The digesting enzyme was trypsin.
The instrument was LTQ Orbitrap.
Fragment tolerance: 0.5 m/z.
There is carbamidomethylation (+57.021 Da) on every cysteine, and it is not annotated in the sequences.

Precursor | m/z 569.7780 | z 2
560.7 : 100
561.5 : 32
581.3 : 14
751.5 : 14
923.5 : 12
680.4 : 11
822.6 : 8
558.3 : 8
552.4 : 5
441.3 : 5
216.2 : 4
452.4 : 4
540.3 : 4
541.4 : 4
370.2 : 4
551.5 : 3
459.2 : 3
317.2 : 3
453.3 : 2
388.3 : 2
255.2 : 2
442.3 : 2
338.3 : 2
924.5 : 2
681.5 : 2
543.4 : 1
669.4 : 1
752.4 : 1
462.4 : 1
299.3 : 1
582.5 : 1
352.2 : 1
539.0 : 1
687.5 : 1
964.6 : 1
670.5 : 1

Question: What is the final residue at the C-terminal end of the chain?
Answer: That is arginine (R).

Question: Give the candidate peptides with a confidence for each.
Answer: TNTAAVENYR
Estimated confidence: high

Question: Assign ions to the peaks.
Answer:
216.2	b2
317.2	b3
370.2	b4-H2O
388.3	b4
441.3	b5-H2O
452.4	y3
459.2	b5
540.3	b6-H2O
558.3	b6
560.7	precursor-H2O²⁺
581.3	y4
582.5	y4+i
680.4	y5
681.5	y5+i
751.5	y6
752.4	y6+i
822.6	y7
923.5	y8
924.5	y8+i

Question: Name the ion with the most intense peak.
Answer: m/z 560.7 corresponds to precursor-H2O²⁺, i.e. the whole peptide after loss of water.

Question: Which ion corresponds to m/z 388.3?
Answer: m/z 388.3 is due to b4, that is, the first 4 residues (TNTA), charge 1+.